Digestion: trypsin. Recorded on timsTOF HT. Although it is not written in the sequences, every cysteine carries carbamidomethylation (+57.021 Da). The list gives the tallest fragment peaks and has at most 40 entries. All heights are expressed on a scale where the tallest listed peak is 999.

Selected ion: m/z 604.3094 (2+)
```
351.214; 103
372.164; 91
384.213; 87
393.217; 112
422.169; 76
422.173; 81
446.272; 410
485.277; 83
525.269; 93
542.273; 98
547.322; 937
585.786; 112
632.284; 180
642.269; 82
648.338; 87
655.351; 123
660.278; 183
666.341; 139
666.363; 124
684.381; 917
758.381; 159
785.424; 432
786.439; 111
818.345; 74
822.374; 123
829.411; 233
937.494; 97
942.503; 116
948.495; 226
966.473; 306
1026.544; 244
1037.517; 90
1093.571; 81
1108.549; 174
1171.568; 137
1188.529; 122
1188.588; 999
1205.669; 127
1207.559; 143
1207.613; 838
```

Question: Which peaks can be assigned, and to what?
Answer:
m/z 542.27: b5
m/z 648.34: y6-18
m/z 655.35: b6
m/z 666.34: y6
m/z 829.41: y7
m/z 937.49: b9-18
m/z 966.47: y8
m/z 1026.54: b10
m/z 1037.52: y9
m/z 1108.55: y10
m/z 1207.61: prec

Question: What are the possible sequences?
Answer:
* VAAHYLDKGAY | 0.99